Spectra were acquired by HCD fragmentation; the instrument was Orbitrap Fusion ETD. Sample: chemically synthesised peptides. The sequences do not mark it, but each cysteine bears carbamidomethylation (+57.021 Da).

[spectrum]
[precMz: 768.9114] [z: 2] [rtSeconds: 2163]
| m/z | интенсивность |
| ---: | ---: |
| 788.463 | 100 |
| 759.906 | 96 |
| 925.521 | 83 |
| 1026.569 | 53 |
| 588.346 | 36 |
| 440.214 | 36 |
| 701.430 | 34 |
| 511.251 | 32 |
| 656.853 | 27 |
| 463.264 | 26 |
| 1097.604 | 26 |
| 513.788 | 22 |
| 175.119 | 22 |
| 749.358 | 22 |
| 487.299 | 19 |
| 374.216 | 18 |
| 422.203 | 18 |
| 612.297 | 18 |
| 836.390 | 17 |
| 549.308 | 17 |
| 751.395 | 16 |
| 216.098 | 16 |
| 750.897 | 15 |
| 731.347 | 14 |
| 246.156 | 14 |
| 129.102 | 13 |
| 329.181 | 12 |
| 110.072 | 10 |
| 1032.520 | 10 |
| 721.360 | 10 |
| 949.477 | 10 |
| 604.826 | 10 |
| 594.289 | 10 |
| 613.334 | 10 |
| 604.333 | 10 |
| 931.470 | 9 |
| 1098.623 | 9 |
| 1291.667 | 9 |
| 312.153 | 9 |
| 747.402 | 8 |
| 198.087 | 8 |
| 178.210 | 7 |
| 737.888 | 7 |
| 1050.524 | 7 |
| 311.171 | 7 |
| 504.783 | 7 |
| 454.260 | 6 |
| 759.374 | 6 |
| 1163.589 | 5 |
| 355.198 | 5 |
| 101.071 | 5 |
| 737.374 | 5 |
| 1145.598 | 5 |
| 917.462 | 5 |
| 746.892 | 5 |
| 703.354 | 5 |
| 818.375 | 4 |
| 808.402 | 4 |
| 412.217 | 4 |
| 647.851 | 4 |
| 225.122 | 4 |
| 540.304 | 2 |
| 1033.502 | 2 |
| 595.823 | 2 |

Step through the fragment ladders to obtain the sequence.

The 2+ precursor ion, m/z 768.9114, has neutral mass 1535.808 Da.

Beginning at water plus a proton (19.018), read the y ions from the C-terminus:
y1 175.119: +156.101 = R
y2 246.156: +71.037 = A
y3 374.216: +128.060 = Q
y4 487.299: +113.083 = L/I
y5 588.346: +101.047 = T
y6 701.430: +113.084 = L/I
y7 788.463: +87.033 = S
y8 925.521: +137.058 = H
y9 1026.569: +101.048 = T
y10 1097.604: +71.035 = A
From the last y ion to the whole peptide (MH+): 439.21 = unidentified residues

The b ions, taken from the N-terminus, build up from a proton (1.007):
b? 225.122: +224.115 = unidentified residues
b? 312.153: +87.031 = S
b? 440.214: +128.061 = Q
b? 511.251: +71.037 = A
b? 612.297: +101.046 = T
b? 749.358: +137.061 = H
b? 836.390: +87.032 = S
b? 949.477: +113.087 = L/I
b? 1050.524: +101.047 = T
b? 1291.667: +241.143 = a mass that would fit L/I + Q
From the final b ion to the full peptide (MH+, water subtracted): 227.14 = a mass that would fit A + R, or L/I + N, or Q + V

The steps fix (224.115 Da)SQATHSLTLQAR, where a mass stands for residues that they leave open. Mass does not tell L from I, so L stands for either.

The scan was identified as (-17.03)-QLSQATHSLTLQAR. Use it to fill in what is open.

- (-17.03)-QL: calculated 224.116, observed 224.115
Whole peptide: calculated 1535.806 Da, measured 1535.808.

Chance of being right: 0.99
Peak identities: 175.119: y1, 246.156: y2, 374.216: y3, 487.299: y4, 588.346: y5, 701.430: y6, 788.463: y7, 925.521: y8, 463.264: y8 2+, 1026.569: y9, 513.788: y9 2+, 1097.604: y10, 549.308: y10 2+, 613.334: y11 2+, 656.853: y12 2+, 225.122: b2, 312.153: b3, 440.214: b4, 511.251: b5, 612.297: b6, 749.358: b7, 836.390: b8, 949.477: b9, 1050.524: b10, 1291.667: b12, 454.260: y8-H2O 2+, 504.783: y9-H2O 2+, 540.304: y10-H2O 2+, 604.333: y11-H2O 2+, 604.826: y11-NH3 2+, 647.851: y12-H2O 2+, 422.203: b4-H2O, 594.289: b6-H2O, 731.347: b7-H2O, 818.375: b8-H2O, 931.470: b9-H2O, 1032.520: b10-H2O, 1033.502: b10-NH3, 1145.598: b11-H2O, 412.217: a4, 721.360: a7, 808.402: a8, 759.906: precursor-H2O 2+, 198.087: internal SQ-H2O, 216.098: internal SQ, 311.171: internal LSQ-H2O, 329.181: internal LSQ, 101.071: imm. Q, 110.072: imm. H, 1098.623: y10 M+1